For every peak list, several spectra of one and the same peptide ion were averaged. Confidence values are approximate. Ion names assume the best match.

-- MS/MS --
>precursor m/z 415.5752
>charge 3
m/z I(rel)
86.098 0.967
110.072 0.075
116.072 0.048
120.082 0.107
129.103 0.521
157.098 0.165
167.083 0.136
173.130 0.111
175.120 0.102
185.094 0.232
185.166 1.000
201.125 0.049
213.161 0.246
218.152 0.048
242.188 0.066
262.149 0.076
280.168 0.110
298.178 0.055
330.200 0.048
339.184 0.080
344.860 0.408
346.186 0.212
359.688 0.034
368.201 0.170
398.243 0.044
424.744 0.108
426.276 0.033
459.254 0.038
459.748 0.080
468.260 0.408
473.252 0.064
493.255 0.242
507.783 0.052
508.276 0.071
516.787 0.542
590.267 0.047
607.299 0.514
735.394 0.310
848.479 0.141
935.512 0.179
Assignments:
- 175.120: y1
- 346.186: y3
- 493.255: y4
- 607.299: y5
- 735.394: y6
- 368.201: y6^2
- 848.479: y7
- 424.744: y7^2
- 935.512: y8
- 468.260: y8^2
- 516.787: y9^2
- 344.860: y9^3
- 213.161: b2
- 590.267: y5-NH3
- 359.688: y6-NH3^2
- 459.254: y8-H2O^2
- 459.748: y8-NH3^2
- 507.783: y9-H2O^2
- 508.276: y9-NH3^2
- 185.166: a2
- 157.098: internal PS-CO
- 167.083: internal PS-H2O
- 173.130: internal SL-CO
- 185.094: internal PS
- 201.125: internal SL
- 242.188: internal LK
- 280.168: internal PSL-H2O
- 298.178: internal PSL
- 426.276: internal PSLK
- 86.098: imm(L/I)
- 120.082: imm(F)
Proposed peptides:
* LVPSLKNFGNR [0.99]
Elemental formula: C56H93N17O15
Matched intensity: 87%

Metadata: The material is from Escherichia coli. Fragment ions were generated by HCD.